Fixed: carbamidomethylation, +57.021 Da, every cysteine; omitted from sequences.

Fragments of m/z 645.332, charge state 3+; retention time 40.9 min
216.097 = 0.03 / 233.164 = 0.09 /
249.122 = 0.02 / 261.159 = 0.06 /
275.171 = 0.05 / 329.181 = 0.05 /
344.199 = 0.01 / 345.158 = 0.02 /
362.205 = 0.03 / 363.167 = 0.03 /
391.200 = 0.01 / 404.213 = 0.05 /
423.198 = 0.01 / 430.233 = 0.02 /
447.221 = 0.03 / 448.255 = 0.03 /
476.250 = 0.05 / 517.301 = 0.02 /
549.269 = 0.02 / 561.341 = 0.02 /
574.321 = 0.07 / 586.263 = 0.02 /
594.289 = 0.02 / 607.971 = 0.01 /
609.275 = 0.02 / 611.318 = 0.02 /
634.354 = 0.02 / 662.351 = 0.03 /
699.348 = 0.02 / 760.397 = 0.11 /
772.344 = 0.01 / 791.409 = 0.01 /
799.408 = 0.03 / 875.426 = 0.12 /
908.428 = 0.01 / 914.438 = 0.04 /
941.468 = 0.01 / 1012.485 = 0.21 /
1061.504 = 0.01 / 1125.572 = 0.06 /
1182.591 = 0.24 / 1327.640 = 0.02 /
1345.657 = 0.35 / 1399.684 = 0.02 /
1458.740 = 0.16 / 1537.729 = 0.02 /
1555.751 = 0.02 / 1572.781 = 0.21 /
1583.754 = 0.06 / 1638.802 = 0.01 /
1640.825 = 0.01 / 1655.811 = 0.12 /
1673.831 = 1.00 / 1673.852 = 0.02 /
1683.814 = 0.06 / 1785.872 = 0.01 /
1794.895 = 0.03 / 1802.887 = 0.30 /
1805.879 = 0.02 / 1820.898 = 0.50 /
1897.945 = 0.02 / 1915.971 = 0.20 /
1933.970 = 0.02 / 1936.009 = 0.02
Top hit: IFTNLYGLHDWGLEGAK
ID confidence: near certain, 99%
Competing matches: none
PTMs: none
Calculated monoisotopic mass: 1932.9734 Da
Intensity explained: 83%
Backbone bonds with an ion: 14 of 16
Protein match: NADH-quinone oxidoreductase subunit F (nuoF, A0A0H3C9B9)
Protein positions: 11-27
Observed mass: 1932.974 Da
Stretches of unproven order: G15-K17
Ions assigned:
y3	275.171
y4	404.213
y5	517.301
y6	574.321
y7	760.397
y8	875.426
y9	1012.485
y10	1125.572
y11	1182.591
y12	1345.657
y13	1458.740
y14	1572.781
y15	1673.831
y16	1820.898
b2	261.159
b3	362.205
b4	476.250
y12-H2O	1327.640
y14-NH3	1555.751
y15-H2O	1655.811
y16-H2O	1802.887
b3-H2O	344.199
b7-H2O	791.409
b12-H2O	1399.684
a2	233.164
a4	448.255
precursor	1933.970
internal-TN	216.097
internal-FT	249.122
internal-TNL	329.181
internal-FTN-H2O	345.158
internal-FTN	363.167
internal-NLY	391.200
internal-GLHD	423.198

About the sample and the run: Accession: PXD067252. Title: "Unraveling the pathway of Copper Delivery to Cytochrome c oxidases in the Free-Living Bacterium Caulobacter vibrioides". The sample was obtained from Caulobacter vibrioides NA1000. Recorded for this sample: strain: NA1000; material: whole cells. Protease for the digest: trypsin. Data were collected on timsTOF Pro.